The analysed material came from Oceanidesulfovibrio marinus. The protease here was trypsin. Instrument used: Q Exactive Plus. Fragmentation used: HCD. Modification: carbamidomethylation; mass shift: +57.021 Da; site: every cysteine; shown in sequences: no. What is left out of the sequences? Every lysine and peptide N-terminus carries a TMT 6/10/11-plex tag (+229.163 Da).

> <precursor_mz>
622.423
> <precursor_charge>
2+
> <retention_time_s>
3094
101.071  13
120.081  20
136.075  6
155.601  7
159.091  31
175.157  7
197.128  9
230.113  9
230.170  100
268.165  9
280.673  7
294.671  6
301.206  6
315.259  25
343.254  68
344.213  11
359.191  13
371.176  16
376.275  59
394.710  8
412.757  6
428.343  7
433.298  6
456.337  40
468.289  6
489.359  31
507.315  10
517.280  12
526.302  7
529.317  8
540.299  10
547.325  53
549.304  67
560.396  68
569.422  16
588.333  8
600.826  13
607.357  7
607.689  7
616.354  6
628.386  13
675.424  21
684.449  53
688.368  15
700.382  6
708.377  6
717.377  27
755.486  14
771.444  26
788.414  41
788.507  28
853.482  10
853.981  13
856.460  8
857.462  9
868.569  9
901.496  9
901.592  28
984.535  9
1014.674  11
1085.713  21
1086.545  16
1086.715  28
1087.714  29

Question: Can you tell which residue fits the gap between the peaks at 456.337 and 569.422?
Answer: With a residue mass of 113.084, leucine or isoleucine (L/I) matches the gap of 113.085.

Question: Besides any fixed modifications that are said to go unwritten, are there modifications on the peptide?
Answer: No.

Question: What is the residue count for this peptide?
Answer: 7 residues.

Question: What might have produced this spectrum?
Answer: LILDALK (0.99)

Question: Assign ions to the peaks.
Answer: 230.170 [whole tag]; 315.259 [a1]; 343.254 [b1]; 376.275 [y1]; 428.343 [a2]; 456.337 [b2]; 489.359 [y2]; 560.396 [y3]; 569.422 [b3]; 675.424 [y4]; 684.449 [b4]; 755.486 [b5]; 788.507 [y5]; 868.569 [b6]; 901.592 [y6]

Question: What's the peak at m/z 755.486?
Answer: Peak at m/z 755.486, assigned b5: the first 5 residues (LILDA), charge 1+.